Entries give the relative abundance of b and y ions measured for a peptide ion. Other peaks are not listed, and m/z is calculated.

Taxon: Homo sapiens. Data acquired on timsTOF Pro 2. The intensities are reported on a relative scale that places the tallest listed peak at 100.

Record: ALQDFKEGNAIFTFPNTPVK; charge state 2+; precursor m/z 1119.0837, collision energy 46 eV
655.38	62	y6+
703.38	30	b6+
832.42	47	b7+
1003.48	57	b9+
1050.56	100	y9+
1074.52	78	b10+
1187.61	20	b11+
1334.67	57	b12+
1348.73	61	y12+
1435.72	91	b13+
1582.79	78	b14+

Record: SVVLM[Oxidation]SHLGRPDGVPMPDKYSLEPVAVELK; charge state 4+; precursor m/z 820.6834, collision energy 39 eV
378.24	58	y7++
399.26	54	b4+
499.30	36	y9++
548.80	35	b10++
559.34	25	y5+
654.84	40	b12++
658.41	20	y6+
688.40	46	y12++
732.89	51	b14++
755.47	20	y7+
794.44	30	y14++
846.93	42	b16++
883.47	11	b8+
884.51	82	y8+
908.48	45	y16++
940.49	100	b9+
952.97	30	b18++
997.59	26	y9+
1084.62	19	y10+
1092.57	22	y20++
1170.62	40	y21++
1247.69	13	y11+
1365.69	29	b13+
1490.81	26	y13+

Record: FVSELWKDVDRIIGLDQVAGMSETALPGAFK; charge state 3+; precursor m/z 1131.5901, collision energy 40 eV
519.29	37	y5+
576.30	62	b5+
886.49	83	b15++
944.00	68	b16++
1104.57	100	b9+
1208.60	36	y12+
1252.15	38	y24++
1316.19	54	y25++
1378.70	38	y14+
1381.20	27	b25++
1437.74	52	b26++
1506.76	30	y15+

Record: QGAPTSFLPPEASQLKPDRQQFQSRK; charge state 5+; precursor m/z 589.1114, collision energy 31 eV
539.30	8	y8++
542.26	99	b6+
645.34	100	y10++
665.37	56	y5+
689.33	9	b7+
709.39	29	y11++
765.93	35	y12++
802.41	29	b8+
873.47	33	y14++
908.99	5	y15++
921.49	9	y7+
973.51	48	y16++
1022.04	29	y17++

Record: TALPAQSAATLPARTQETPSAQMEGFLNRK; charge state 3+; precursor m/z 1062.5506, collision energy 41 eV
739.87	93	y13++
740.39	100	b8+
811.43	26	b9+
1081.04	84	y19++
1122.57	14	y9+
1223.63	80	y22++
1259.15	39	y23++
1366.69	64	y25++

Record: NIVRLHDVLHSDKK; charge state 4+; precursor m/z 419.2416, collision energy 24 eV
275.21	45	y2+
307.67	81	y5++
364.21	96	y6++
390.23	80	y3+
477.27	100	y4+
483.30	39	b4+
539.79	64	y9++
596.33	57	y10++
614.33	43	y5+
727.41	53	y6+
733.45	44	b6+
848.47	34	b7+
941.51	63	y8+

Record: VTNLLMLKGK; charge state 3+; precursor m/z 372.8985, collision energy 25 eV
315.17	49	b3+
332.23	96	y3+
445.31	51	y4+
458.79	100	y8++
576.35	76	y5+
689.44	28	y6+
785.46	66	b7+
802.52	54	y7+
916.56	68	y8+

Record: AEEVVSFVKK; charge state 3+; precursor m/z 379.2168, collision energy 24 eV
275.21	39	y2+
403.76	100	y7++
429.20	42	b4+
608.38	86	y5+
707.45	36	y6+
806.51	42	y7+

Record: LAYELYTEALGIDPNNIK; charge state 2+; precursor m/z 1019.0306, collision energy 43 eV
260.20	32	y2+
348.19	16	b3+
374.24	47	y3+
477.23	52	b4+
585.34	100	y5+
590.32	54	b5+
700.36	78	y6+
753.38	33	b6+
813.45	38	y7+
854.43	33	b7+
870.47	42	y8+
983.47	19	b8+
983.55	25	y9+
1054.51	43	b9+
1054.59	30	y10+
1167.59	33	b10+
1183.63	11	y11+
1224.61	19	b11+
1284.68	4	y12+
1337.70	9	b12+
1447.74	37	y13+
1452.73	21	b13+

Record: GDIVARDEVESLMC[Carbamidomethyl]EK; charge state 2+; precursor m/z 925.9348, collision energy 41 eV
680.31	46	y5+
767.34	100	y6+
896.39	58	y7+
1171.56	23	b11+
1415.68	26	b13+

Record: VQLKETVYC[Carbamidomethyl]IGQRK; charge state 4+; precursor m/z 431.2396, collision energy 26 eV
350.21	51	b6++
381.21	61	y6++
431.27	25	y3+
462.74	88	y7++
488.29	61	y4+
512.27	75	y8++
601.38	100	y5+
627.32	70	y10++
691.37	28	y11++
699.40	30	b6+
761.41	39	y6+
798.47	38	b7+
924.47	37	y7+
1023.54	42	y8+

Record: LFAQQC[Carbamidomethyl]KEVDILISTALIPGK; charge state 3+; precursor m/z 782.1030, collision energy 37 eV
261.16	16	b2+
301.19	100	y3+
332.20	18	b3+
414.27	28	y4+
450.28	46	y9++
460.26	24	b4+
503.24	54	b8++
527.36	45	y5+
552.78	21	b9++
563.37	34	y11++
588.31	44	b5+
598.39	35	y6+
610.29	45	b10++
666.83	58	b11++
699.44	32	y7+
723.38	44	b12++
748.34	21	b6+
779.92	26	b13++
786.47	99	y8+
823.43	33	b14++
876.44	24	b7+
899.56	46	y9+
909.48	30	b16++
966.02	27	b17++
1005.48	24	b8+
1007.06	26	y18++
1012.64	21	y10+
1042.57	41	y19++
1104.55	28	b9+
1116.11	12	y20++
1125.72	15	y11+
1219.58	28	b10+
1240.75	16	y12+
1332.66	21	b11+
1445.75	7	b12+
1468.86	8	y14+

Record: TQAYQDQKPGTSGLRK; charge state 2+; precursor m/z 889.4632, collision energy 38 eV
230.11	90	b2+
707.30	90	b6+
815.47	70	y8+
943.57	100	y9+
963.45	76	b8+
1071.63	79	y10+